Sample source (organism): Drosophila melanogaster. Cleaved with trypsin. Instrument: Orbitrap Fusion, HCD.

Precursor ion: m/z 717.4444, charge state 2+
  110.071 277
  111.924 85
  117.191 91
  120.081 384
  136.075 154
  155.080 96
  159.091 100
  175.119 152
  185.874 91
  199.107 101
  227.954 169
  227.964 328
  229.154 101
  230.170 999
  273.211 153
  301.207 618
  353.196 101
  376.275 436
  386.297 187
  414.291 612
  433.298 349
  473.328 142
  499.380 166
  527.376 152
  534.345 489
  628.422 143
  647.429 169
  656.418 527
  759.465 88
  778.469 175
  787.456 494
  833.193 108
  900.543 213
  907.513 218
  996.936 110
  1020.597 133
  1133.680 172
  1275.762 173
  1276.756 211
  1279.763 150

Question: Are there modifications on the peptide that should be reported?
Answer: Yes, the peptide is modified: a TMT 6/10/11-plex tag on the N-terminus and a TMT 6/10/11-plex tag on K9.

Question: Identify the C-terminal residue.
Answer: Residue: lysine (K).

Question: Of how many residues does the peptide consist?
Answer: 9 residues in total.

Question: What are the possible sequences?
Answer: (+229.16)-ALIEMLTGK(+229.16) [secure, 99%]

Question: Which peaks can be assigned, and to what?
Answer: 230.170 -> intact tag, 273.211 -> a1+, 301.207 -> b1+, 376.275 -> y1+, 386.297 -> a2+, 414.291 -> b2+, 433.298 -> y2+, 499.380 -> a3+, 527.376 -> b3+, 534.345 -> y3+, 628.422 -> a4+, 647.429 -> y4+, 656.418 -> b4+, 759.465 -> a5+, 778.469 -> y5+, 787.456 -> b5+, 900.543 -> b6+, 907.513 -> y6+, 1020.597 -> y7+, 1133.680 -> y8+

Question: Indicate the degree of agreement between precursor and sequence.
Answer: Taking 717.4437 as the calculated m/z, the error equals +0.9 ppm.

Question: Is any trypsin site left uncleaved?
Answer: None present.

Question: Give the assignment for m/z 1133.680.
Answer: The signal at m/z 1133.680 is annotated y8+: the last 8 residues (LIEMLTGK), charge 1+.